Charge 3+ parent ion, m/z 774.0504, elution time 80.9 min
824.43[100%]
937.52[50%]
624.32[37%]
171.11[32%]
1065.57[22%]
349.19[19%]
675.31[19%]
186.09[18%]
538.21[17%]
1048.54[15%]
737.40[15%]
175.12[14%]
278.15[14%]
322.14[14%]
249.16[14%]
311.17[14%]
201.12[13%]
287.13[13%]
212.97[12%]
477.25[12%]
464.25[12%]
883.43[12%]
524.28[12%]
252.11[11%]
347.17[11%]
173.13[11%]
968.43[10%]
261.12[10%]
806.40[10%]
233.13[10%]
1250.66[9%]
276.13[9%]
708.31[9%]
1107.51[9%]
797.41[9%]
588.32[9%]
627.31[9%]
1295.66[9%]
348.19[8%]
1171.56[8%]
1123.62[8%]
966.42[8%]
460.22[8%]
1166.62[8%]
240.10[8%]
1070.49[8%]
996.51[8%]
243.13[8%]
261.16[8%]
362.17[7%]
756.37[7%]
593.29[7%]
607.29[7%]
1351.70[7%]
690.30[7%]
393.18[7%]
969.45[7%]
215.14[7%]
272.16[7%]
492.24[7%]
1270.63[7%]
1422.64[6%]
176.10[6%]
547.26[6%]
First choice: AVTGYTDPYTGQQISLFQAMK picked at isotope +1 [90%]
Modifications: none | Calculated mass: 2318.1253 Da | Neutral mass: 2319.129 Da (M+1 peak) | Order taken from the database: A1-V2, G4-Y5, P8-Y9, G11-Q12, M20-K21
Peak annotations: 171.11 b2; 173.13 internal VT-28; 186.09 internal GQ; 201.12 internal VT; 261.12 y2-17; 261.16 internal LF; 272.16 b3; 276.13 internal FQ; 278.15 y2; 287.13 internal TGQ; 311.17 b4-18; 322.14 internal TGY; 347.17 internal FQA; 348.19 internal SLF; 349.19 y3; 362.17 internal PYT; 460.22 y4-17; 464.25 a5; 477.25 y4; 492.24 b5; 524.28 y9-18(2+); 588.32 y10-18(2+); 593.29 b6; 607.29 y5-17; 624.32 y5; 675.31 internal PYTGQQ; 690.30 b7-18; 708.31 b7; 737.40 y6; 797.41 y14-18(2+); 806.40 y14(2+); 824.43 y7; 937.52 y8; 968.43 b9; 1048.54 y9-17; 1065.57 y9; 1250.66 y11; 1351.70 y12

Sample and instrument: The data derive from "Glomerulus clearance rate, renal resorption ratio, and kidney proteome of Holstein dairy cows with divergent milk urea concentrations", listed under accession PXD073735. Sample from Bos taurus. Sample conditions: strain: German Holstein; material: kidney cortex and medulla; medium: total mixed ration, 15% crude protein. Protease: trypsin. Tandem mass spectra were obtained on Q Exactive HF.